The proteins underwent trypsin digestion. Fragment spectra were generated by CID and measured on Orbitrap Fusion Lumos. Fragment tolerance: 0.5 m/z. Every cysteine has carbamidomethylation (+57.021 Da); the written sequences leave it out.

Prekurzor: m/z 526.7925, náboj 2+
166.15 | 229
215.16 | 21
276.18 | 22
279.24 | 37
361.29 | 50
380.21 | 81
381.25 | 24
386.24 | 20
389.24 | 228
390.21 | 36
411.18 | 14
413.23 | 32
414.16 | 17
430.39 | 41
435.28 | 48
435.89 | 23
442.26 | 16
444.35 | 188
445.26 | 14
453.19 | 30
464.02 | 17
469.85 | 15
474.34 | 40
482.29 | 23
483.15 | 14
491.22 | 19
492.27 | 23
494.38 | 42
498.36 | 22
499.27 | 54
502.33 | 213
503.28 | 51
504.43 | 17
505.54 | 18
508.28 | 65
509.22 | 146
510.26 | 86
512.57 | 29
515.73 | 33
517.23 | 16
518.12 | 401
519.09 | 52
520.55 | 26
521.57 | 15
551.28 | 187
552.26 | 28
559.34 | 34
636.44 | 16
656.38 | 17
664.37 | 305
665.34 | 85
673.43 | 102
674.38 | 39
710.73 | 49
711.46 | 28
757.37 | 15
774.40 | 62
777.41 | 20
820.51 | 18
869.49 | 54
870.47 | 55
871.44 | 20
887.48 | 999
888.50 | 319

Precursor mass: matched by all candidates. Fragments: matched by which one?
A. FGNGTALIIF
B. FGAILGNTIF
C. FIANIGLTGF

The answer is B, FGAILGNTIF. How many b and y ions match? 5 for A, 14 for B and 4 for C.

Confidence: almost certain, 99%
Marked peaks:
- 166.15: y1
- 276.18: b3
- 279.24: y2
- 361.29: a4
- 380.21: y3
- 381.25: y3 iso1
- 389.24: b4
- 390.21: b4 iso1
- 474.34: a5
- 494.38: y4
- 502.33: b5
- 503.28: b5 iso1
- 518.12: precursor-H2O 2+
- 551.28: y5
- 552.26: y5 iso1
- 559.34: b6
- 664.37: y6
- 665.34: y6 iso1
- 673.43: b7
- 674.38: b7 iso1
- 774.40: b8
- 777.41: y7
- 869.49: b9-H2O
- 870.47: b9-NH3
- 871.44: b9-NH3 iso1
- 887.48: b9
- 888.50: b9 iso1